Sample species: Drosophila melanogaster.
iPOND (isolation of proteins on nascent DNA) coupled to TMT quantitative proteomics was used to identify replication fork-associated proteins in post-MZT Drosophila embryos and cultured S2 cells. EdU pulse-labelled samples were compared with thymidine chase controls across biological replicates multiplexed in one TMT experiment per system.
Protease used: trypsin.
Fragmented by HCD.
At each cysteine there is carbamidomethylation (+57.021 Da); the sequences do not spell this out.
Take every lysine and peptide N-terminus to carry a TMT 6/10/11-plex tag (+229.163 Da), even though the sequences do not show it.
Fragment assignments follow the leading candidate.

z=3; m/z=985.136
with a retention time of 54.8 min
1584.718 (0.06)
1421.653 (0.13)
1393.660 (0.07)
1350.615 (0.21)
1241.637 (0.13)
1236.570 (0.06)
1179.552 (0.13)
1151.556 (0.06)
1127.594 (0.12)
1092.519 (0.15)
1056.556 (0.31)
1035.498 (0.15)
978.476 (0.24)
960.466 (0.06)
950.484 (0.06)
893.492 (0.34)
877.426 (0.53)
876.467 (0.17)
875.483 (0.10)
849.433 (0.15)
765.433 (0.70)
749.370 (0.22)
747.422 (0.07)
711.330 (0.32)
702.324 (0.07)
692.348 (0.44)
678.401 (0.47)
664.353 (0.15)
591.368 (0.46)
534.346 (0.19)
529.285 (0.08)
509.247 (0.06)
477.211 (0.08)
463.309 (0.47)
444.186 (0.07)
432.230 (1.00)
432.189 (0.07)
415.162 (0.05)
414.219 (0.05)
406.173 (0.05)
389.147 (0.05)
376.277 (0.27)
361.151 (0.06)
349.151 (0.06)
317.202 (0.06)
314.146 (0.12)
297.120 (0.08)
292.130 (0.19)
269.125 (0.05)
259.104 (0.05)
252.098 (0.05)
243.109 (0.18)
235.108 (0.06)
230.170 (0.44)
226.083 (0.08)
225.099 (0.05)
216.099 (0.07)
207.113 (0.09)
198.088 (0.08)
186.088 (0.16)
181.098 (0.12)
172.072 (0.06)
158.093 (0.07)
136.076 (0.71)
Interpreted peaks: y1 at 376.28, y2 at 463.31, y3 at 534.35, y4 at 591.37, y5 at 678.40, y6 at 765.43, y7 at 893.49, y8 at 1056.56, y9 at 1127.59, y10 at 1241.64, b1 at 317.20, b2 at 432.23, b3 at 529.29, b4 at 692.35, b5 at 749.37, b6 at 877.43, b7 at 978.48, b8 at 1035.50, b9 at 1092.52, b10 at 1179.55, b11 at 1236.57, b12 at 1350.62, b13 at 1421.65, b14 at 1584.72, y6-H2O at 747.42, y7-H2O at 875.48, y7-NH3 at 876.47, b2-H2O at 414.22, b7-H2O at 960.47, a4 at 664.35, a6 at 849.43, a7 at 950.48, a10 at 1151.56, a13 at 1393.66, internal GQ-CO at 158.09, internal GN at 172.07, internal GQ at 186.09, internal QS-H2O at 198.09, internal AY-CO at 207.11, internal QS at 216.10, internal AY at 235.11, internal QN at 243.11, internal SGN at 259.10, internal YQ at 292.13, internal QNA at 314.15, internal YGQ at 349.15, internal YQN at 406.17, internal NAYQ at 477.21, immonium Y at 136.08, intact tag at 230.17
Peptide: SDPYGQTGGSGNAYQNAYQSSGASK
Conf.: almost certain, 99%
Chemical formula: C119[13C]8H191N33[15N]2O46; Theoretical neutral mass: 2952.3892 Da; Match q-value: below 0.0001; From protein: Protein lingerer (lig, Q86S05); Location: 694-718; Taxon: Drosophila melanogaster; Neutral mass: 2952.386 Da